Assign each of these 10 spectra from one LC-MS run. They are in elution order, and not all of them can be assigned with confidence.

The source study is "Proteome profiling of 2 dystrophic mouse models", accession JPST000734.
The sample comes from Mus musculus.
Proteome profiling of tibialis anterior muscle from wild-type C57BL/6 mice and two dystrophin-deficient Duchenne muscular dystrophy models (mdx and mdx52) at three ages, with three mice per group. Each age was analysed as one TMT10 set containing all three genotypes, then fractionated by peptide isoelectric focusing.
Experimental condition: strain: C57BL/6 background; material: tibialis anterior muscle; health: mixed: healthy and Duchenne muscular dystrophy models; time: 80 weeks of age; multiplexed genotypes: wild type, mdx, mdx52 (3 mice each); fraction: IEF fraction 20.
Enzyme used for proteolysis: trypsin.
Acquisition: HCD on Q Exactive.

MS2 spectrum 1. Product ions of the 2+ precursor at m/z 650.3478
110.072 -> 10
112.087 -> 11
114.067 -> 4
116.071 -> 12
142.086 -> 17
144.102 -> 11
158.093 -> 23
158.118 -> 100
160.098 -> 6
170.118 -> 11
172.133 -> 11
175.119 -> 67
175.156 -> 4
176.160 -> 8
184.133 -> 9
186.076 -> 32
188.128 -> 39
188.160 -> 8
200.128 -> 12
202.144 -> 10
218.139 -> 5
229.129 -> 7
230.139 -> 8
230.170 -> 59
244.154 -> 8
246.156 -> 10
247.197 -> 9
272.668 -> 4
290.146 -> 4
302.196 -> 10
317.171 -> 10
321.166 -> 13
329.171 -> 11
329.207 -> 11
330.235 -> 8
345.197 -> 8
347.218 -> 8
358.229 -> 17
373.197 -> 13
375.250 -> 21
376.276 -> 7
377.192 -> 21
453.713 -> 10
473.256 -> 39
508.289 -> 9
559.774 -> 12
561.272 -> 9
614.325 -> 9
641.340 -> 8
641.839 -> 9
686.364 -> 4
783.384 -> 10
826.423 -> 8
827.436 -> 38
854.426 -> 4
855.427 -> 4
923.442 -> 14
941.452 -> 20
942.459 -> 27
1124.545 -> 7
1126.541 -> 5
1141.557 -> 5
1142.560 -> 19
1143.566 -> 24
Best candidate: (+229.16)-QDVD(-18.01)NASLAR
Reliability: highly likely, 85%
Alternative assignments: n/a
Stretches of unproven order: V3-N5
Peak assignments: 175.119 y1, 230.170 whole tag, 473.256 b2, 827.436 y8, 942.459 y9, 158.093 y1-17, 941.452 b7, 358.229 b1, 923.442 b7-18, 112.087 imm(R-17), 246.156 y2, 783.384 b5, 641.839 prec-17(2+), 614.325 y6-17, 330.235 a1, 641.340 prec-18(2+), 826.423 a6, 229.129 y2-17, 855.427 b6 iso1, 854.426 b6

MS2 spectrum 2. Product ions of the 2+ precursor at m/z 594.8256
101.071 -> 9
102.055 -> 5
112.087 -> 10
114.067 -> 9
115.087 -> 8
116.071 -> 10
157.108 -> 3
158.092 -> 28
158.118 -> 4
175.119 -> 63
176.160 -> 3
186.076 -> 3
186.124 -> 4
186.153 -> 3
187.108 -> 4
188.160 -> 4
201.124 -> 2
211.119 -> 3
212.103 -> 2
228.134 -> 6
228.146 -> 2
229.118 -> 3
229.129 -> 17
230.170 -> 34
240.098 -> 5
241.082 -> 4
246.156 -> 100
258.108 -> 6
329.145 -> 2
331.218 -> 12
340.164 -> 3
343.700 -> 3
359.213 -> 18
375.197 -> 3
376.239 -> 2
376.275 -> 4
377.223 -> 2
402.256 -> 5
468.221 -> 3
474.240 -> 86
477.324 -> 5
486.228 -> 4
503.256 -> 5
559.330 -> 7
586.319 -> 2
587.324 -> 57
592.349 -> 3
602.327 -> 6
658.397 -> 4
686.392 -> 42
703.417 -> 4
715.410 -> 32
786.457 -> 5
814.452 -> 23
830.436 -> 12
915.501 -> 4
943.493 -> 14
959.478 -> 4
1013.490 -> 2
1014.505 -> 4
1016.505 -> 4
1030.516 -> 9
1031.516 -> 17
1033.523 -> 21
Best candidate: (+229.16)-EDIVQEAR
Reliability: almost certain, 99%
Alternative assignments: n/a
Stretches of unproven order: none
Peak assignments: 246.156 y2, 474.240 b2, 175.119 y1, 587.324 b3, 686.392 b4, 230.170 whole tag, 715.410 y6, 158.092 y1-17, 814.452 b5, 359.213 b1, 229.129 y2-17, 943.493 b6, 830.436 y7, 331.218 a1, 112.087 imm(R-17), 101.071 imm(Q), 559.330 a3, 228.134 internal VQ, 258.108 internal QE, 602.327 y5, 102.055 imm(E), 240.098 internal QE-18, 786.457 a5, 503.256 y4, 915.501 a6, 658.397 a4, 486.228 y4-17, 157.108 y1-18, 375.197 y3, 229.118 internal DI, 329.145 internal QEA, 201.124 internal DI-28, 228.146 y2-18

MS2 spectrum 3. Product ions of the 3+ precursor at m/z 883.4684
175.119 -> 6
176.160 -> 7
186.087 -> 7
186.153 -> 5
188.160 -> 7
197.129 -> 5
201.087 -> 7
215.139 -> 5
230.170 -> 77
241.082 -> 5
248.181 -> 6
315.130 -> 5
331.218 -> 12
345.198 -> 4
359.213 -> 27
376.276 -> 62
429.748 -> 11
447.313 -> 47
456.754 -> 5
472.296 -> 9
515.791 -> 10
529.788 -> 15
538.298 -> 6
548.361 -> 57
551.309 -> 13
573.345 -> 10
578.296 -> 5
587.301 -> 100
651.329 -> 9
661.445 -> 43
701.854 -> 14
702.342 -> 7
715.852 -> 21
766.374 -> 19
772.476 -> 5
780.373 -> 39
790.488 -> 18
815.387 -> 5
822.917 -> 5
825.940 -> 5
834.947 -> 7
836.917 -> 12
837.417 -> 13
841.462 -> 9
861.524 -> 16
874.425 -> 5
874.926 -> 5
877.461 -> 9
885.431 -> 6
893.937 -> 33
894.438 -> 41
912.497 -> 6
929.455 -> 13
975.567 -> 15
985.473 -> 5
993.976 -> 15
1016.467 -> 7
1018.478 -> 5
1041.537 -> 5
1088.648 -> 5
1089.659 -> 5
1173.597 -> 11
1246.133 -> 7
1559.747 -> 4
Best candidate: (+229.16)-ELTERAEDEEEINAELTAK(+229.16)
Reliability: highly likely, 90%
Alternative assignments: n/a
Stretches of unproven order: E4-R5, A6-E7
Peak assignments: 587.301 b8(2+), 230.170 whole tag, 376.276 y1, 548.361 y3, 447.313 y2, 661.445 y4, 359.213 b1, 790.488 y5, 861.524 y6, 529.788 b7(2+), 975.567 y7, 331.218 a1, 1173.597 b8, 429.748 b5(2+), 573.345 b3, 472.296 b2, 877.461 prec-18(3+), 841.462 b5-17, 201.087 internal AE, 186.087 internal NA, 912.497 b6-17, 885.431 b13-18(2+), 772.476 y5-18, 985.473 b15-18(2+), 1041.537 b7-17, 315.130 internal NAE, 1089.659 y8 iso1, 197.129 internal LT-18, 456.754 b6-17(2+), 1088.648 y8, 215.139 internal LT, 578.296 b8-18(2+)

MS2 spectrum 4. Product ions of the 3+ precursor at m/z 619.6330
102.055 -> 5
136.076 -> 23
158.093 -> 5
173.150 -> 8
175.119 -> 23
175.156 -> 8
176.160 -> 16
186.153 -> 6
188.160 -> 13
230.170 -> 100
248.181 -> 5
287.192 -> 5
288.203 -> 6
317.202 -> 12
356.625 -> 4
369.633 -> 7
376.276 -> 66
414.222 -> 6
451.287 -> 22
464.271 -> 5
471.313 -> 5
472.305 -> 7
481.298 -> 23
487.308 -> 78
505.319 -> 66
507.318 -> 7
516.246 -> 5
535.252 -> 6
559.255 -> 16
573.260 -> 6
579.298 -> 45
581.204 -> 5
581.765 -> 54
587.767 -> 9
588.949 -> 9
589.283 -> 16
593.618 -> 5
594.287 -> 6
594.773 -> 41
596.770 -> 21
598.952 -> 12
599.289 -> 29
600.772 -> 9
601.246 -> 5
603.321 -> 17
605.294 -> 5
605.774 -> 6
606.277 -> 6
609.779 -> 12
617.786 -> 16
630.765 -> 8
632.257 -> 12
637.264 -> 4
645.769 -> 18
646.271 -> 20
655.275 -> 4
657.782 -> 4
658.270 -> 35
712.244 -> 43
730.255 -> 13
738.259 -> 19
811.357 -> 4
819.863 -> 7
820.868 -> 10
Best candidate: (+229.16)-SFDTPPPPMDEK(+229.16) plus a calcium ion in place of two protons (+37.947 Da), site not determined
Reliability: highly likely, 90%
Alternative assignments: n/a
Peak assignments: 230.170 whole tag, 487.308 y2-18, 376.276 y1, 505.319 y2, 579.298 b3, 317.202 b1, 464.271 b2, 102.055 imm(E)

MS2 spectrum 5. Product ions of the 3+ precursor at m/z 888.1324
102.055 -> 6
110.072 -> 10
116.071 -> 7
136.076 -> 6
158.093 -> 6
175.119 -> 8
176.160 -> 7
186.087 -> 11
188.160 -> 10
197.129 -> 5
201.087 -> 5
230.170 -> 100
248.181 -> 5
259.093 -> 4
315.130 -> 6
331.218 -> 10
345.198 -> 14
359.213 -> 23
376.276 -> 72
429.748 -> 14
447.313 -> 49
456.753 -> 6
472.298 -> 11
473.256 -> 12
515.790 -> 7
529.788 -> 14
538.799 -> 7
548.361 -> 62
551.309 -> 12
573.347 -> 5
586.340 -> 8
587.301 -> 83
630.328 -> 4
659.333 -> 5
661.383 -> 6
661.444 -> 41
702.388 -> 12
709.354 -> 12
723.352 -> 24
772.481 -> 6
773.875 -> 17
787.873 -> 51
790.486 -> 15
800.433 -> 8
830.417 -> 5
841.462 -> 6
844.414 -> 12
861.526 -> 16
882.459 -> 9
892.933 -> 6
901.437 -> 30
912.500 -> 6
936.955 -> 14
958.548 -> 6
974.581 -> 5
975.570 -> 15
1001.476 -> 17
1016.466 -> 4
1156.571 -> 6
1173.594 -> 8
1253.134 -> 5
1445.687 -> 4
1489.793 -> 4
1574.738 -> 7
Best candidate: (+229.16)-ELTERAEDE(+14.02)EEINAELTAK(+229.16)
Reliability: about even, 45%
Alternative assignments: (+229.16)-ELTERAEDEE(+14.02)EINAELTAK(+229.16) (about even, 45%)
Peak assignments under the best match: 230.170 whole tag, 587.301 b8(2+), 376.276 y1, 548.361 y3, 787.873 b11(2+), 447.313 y2, 661.444 y4, 901.437 b13(2+), 723.352 b10(2+), 359.213 b1, 1001.476 b15(2+), 861.526 y6, 790.486 y5, 975.570 y7, 429.748 b5(2+), 529.788 b7(2+), 936.955 b14(2+), 844.414 b12(2+), 702.388 b4, 472.298 b2, 186.087 internal NA, 331.218 a1, 882.459 prec-17(3+), 1173.594 b8, 1574.738 b11, 841.462 b5-17, 456.753 b6-17(2+), 912.500 b6-17, 315.130 internal NAE, 158.093 internal NA-28, 958.548 y7-17, 102.055 imm(E), 1156.571 b8-17, 772.481 y5-18, 573.347 b3, 201.087 internal AE, 1445.687 b10, 1489.793 y11, 259.093 internal DE(+14.02)

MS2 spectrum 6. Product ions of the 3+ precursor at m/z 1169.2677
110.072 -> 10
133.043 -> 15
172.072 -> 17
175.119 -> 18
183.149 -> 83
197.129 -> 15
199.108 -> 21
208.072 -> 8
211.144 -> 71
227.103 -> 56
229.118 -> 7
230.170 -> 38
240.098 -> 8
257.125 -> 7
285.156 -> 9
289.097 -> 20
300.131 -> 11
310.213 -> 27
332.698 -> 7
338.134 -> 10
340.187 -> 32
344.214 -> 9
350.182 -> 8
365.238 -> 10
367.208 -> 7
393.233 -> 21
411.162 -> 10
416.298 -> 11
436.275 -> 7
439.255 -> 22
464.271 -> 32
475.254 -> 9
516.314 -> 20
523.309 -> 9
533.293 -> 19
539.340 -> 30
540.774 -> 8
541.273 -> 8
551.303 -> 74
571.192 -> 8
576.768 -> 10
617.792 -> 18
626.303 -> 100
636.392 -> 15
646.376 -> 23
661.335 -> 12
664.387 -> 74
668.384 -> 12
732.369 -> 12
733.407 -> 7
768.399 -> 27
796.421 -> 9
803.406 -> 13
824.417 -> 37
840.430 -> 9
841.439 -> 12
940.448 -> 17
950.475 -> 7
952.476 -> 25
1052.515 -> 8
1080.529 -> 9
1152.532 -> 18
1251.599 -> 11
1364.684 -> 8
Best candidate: (+229.16)-YASIC(+57.02)QQNGIVPIVEPEILPDGDHDLK(+100.02)R
Reliability: highly likely, 85%
Alternative assignments: n/a
Stretches of unproven order: N8-G9, V11-L19, P20-D21, G22-D23, H24-D25, L26-K27
Peak assignments: 551.303 b3, 664.387 b4, 230.170 whole tag, 824.417 b5, 464.271 b2, 340.187 internal PEI, 768.399 y5, 310.213 internal IVP, 952.476 b6, 646.376 b4-18, 439.255 internal PIVE, 393.233 b1, 516.314 y3, 533.293 b3-18, 175.119 y1, 1152.532 y9, 940.448 y7, 133.043 imm(C(cam)), 636.392 a4, 1251.599 b9, 300.131 internal QNG, 110.072 imm(H), 576.768 y9(2+), 365.238 a1, 796.421 a5, 523.309 a3, 285.156 internal NGI, 1080.529 b7, 1364.684 b10, 436.275 a2

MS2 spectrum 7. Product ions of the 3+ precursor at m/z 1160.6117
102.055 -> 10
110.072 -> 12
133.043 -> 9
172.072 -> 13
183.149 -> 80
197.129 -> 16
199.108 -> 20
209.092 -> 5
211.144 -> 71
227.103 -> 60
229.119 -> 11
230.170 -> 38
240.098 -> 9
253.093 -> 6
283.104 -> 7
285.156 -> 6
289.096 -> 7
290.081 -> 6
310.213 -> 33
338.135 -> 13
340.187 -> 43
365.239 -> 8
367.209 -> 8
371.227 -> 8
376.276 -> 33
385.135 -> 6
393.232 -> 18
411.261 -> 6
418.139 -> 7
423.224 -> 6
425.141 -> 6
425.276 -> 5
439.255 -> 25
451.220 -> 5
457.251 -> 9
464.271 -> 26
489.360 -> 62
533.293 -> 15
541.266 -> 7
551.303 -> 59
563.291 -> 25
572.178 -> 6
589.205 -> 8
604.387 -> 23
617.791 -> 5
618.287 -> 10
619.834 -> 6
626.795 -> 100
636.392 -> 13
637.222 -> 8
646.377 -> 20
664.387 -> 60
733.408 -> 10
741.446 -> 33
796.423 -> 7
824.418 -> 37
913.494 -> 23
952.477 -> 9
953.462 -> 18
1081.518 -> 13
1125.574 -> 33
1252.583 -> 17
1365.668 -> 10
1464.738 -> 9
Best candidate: (+229.16)-YASIC(+57.02)Q(+0.98)QNGIVPIVEPEILPDGDHDLK(+229.16)
Reliability: more likely than not, 70%
Alternative assignments: (+229.16)-YASIC(+57.02)QQ(+0.98)NGIVPIVEPEILPDGDHDLK(+229.16) (less likely, 25%)
Peak assignments under the best match: 183.149 internal PI-28, 211.144 internal PI, 489.360 y2, 664.387 b4, 227.103 internal EP, 551.303 b3, 340.187 internal PEI, 230.170 whole tag, 824.418 b5, 376.276 y1, 1125.574 y8, 741.446 y4, 310.213 internal IVP, 464.271 b2, 563.291 y8(2+), 439.255 internal PIVE, 913.494 y6, 604.387 y3, 646.377 b4-18, 199.108 internal EP-28, 393.232 b1, 953.462 b6, 1252.583 b9, 197.129 internal VP, 533.293 b3-18, 636.392 a4, 172.072 internal NG, 1081.518 b7, 110.072 imm(H), 229.119 internal VE, 1365.668 b10, 102.055 imm(E), 1464.738 b11, 457.251 y6(2+), 133.043 imm(C(cam)), 371.227 y4(2+), 637.222 internal PDGDHD, 365.239 a1, 796.423 a5, 418.139 internal C(+57.02)Q(+0.98)Q, 253.093 internal DH, 619.834 y9(2+), 385.135 internal PDGD, 290.081 internal C(+57.02)Q(+0.98), 425.141 internal DGDH, 285.156 internal NGI, 209.092 internal EP-18

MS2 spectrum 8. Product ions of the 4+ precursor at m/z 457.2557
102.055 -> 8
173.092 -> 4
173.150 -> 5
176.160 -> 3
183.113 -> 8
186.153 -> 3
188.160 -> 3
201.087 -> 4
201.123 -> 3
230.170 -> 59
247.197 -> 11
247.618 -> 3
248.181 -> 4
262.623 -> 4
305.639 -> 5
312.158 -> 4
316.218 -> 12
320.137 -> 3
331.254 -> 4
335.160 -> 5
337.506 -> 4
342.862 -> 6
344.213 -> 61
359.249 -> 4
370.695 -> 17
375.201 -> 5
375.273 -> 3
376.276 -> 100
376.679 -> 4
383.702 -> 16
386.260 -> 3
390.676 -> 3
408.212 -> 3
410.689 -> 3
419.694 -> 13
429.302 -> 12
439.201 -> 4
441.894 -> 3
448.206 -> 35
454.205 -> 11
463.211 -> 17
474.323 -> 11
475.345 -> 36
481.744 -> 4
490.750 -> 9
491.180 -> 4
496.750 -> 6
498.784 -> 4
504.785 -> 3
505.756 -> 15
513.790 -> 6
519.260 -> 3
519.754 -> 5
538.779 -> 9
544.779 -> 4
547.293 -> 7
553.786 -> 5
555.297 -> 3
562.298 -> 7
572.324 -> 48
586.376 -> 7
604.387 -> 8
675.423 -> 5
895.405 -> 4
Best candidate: (+229.16)-NLDLDSIIAEVK(+229.16) plus a calcium ion in place of two protons (+37.947 Da), site not determined
Reliability: highly likely, 90%
Alternative assignments: n/a
Peak assignments: 376.276 y1, 344.213 b1, 230.170 whole tag, 572.324 b3, 475.345 y2, 316.218 a1, 429.302 a2, 102.055 imm(E), 183.113 internal SI-18, 604.387 y3, 562.298 y8-18(2+), 586.376 y3-18, 675.423 y4, 173.092 internal AE-28, 201.087 internal AE, 359.249 y1-17, 555.297 b3-17, 201.123 internal SI

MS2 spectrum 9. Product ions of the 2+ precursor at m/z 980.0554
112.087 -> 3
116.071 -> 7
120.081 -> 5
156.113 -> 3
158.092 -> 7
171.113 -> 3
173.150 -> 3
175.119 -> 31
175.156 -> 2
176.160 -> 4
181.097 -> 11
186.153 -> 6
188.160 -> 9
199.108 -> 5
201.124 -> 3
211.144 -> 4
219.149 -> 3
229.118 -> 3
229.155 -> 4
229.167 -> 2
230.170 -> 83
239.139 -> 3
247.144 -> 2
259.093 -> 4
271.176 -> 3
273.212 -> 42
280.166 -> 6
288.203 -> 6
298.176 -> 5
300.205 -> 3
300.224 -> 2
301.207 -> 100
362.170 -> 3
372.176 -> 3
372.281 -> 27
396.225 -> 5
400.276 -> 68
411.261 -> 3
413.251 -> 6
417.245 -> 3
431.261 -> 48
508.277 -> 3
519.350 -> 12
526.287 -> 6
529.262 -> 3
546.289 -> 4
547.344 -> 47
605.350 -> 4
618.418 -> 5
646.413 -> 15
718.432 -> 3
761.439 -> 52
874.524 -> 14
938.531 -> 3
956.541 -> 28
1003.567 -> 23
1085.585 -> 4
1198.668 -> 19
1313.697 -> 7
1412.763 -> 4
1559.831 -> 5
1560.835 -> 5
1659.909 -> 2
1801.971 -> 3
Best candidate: (+229.16)-AVFVDLEPTVIDE(+14.02)IR
Reliability: highly likely, 90%
Alternative assignments: n/a
Stretches of unproven order: P8-I11
Peak assignments: 301.207 b1, 230.170 whole tag, 400.276 b2, 761.439 b5, 431.261 y3, 547.344 b3, 273.212 a1, 175.119 y1, 956.541 y8, 372.281 a2, 1003.567 b7, 1198.668 y10, 646.413 b4, 874.524 b6, 519.350 a3, 181.097 internal PT-18, 158.092 y1-17, 1313.697 y11, 288.203 y2, 280.166 internal PTV-18, 413.251 y3-18, 526.287 internal PTVID, 298.176 internal PTV, 1560.835 y13 iso1, 120.081 imm(F), 618.418 a4, 199.108 internal PT, 1559.831 y13, 259.093 internal DE(+14.02), 1412.763 y12, 1085.585 y9, 546.289 y4, 271.176 y2-17, 201.124 internal TV, 372.176 internal IDE(+14.02), 529.262 y4-17, 112.087 imm(R-17), 171.113 internal PT-28, 411.261 internal PTVI, 229.118 internal DL, 362.170 internal FVD, 938.531 y8-18, 219.149 internal VF-28, 247.144 internal VF

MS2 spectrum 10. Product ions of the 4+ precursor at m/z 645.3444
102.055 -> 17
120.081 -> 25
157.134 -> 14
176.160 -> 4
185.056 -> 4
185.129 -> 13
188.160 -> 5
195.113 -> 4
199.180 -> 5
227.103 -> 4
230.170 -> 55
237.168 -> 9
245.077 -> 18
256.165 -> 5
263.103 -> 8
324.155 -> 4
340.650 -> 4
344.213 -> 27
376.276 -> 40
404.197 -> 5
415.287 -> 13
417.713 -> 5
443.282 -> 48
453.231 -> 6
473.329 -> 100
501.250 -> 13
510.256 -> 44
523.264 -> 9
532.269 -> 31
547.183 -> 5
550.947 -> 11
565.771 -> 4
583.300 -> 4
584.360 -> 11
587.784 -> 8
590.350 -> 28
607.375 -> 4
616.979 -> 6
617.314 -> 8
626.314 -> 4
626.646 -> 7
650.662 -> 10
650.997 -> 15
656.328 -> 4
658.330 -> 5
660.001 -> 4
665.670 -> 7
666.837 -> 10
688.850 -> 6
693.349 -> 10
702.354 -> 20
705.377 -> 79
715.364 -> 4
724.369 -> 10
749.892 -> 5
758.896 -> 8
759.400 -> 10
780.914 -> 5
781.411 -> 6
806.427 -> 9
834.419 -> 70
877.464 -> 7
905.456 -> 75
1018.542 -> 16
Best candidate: (+229.16)-NVFDEAILAALEPPETQPK(+229.16) and a potassium ion in place of a proton (+37.956 Da), position not fixed by the fragments
Reliability: highly likely, 90%
Alternative assignments: n/a
Peak assignments: 473.329 y2, 705.377 b4, 905.456 b6, 834.419 b5, 230.170 whole tag, 443.282 b2, 376.276 y1, 532.269 y7(2+), 590.350 b3, 344.213 b1, 120.081 imm(F), 245.077 internal DE, 102.055 imm(E), 1018.542 b7, 157.134 internal AI-28, 415.287 a2, 185.129 internal AI, 584.360 y3-17, 724.369 y11(2+), 806.427 a5, 523.264 y7-18(2+), 237.168 y2(2+), 263.103 internal FD, 587.784 y8-18(2+), 877.464 a6, 688.850 y10(2+), 781.411 y12(2+) iso1, 256.165 internal LAA, 780.914 y12(2+), 715.364 y11-18(2+), 227.103 internal EP, 195.113 internal PP, 324.155 internal EPP